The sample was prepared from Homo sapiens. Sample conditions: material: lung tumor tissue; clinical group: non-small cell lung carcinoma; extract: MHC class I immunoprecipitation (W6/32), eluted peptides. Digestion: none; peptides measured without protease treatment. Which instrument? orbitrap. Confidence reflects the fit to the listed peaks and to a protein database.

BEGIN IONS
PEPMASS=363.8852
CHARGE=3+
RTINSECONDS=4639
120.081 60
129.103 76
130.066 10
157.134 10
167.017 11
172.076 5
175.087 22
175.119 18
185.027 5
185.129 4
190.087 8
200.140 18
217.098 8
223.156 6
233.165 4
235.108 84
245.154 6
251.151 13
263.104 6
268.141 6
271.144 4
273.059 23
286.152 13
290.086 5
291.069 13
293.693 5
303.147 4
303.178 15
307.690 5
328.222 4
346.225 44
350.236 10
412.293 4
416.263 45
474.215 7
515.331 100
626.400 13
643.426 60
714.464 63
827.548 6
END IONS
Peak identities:
120.081,imm(F)
157.134,IA-CO internal
175.119,y1
185.129,IA internal
200.140,AK internal
235.108,a2
263.104,b2
286.152,y2-NH3
303.178,y2
412.293,IAKV internal
416.263,y3
515.331,y4
626.400,y5-NH3
643.426,y5
714.464,y6
827.548,y7
Suggested sequence: DFIAKVIQR, probability 0.99
Chemical formula: C50H84N14O13
Error: -0.4 ppm
Matched intensity: 63%
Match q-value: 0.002
Residues whose order the peaks leave open: D1-F2